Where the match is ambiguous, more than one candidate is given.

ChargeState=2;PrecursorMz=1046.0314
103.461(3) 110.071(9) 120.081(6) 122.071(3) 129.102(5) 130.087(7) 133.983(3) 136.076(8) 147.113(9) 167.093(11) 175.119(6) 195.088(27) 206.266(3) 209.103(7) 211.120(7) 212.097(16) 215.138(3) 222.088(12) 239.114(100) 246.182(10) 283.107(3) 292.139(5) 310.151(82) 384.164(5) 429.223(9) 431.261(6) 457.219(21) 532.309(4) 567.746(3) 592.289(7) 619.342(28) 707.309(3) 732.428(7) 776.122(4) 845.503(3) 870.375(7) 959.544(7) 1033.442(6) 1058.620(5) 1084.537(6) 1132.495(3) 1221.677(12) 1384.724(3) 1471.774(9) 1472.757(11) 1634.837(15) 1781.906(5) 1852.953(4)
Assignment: THAFYSYYVNLISTGQVK - 99%
Modifications: none; Theoretical neutral mass: 2090.0473 Da; Matched intensity: 76%; Protein match: Surfactin synthase subunit 3 (srfAC, Q08787); Protein positions: 1192-1209; Taxon: Bacillus subtilis; Precursor neutral mass: 2090.048 Da
Explained peaks: 110.071 -> imm H, 120.081 -> imm F, 129.102 -> y1-H2O, 130.087 -> y1-NH3, 136.076 -> imm Y, 147.113 -> y1, 209.103 -> internal HA, 211.120 -> a2, 239.114 -> b2, 246.182 -> y2, 292.139 -> b3-H2O, 310.151 -> b3, 429.223 -> a4, 431.261 -> y4, 457.219 -> b4, 532.309 -> y5, 619.342 -> y6, 707.309 -> b6, 732.428 -> y7, 845.503 -> y8, 870.375 -> b7, 959.544 -> y9, 1033.442 -> b8, 1058.620 -> y10, 1132.495 -> b9, 1221.677 -> y11, 1471.774 -> y13, 1634.837 -> y14, 1781.906 -> y15, 1852.953 -> y16

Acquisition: The material is from Bacillus subtilis subsp. subtilis str. 168. Recorded for this sample: strain: 168. Enzyme used for proteolysis: trypsin. Acquisition instrument: Q Exactive.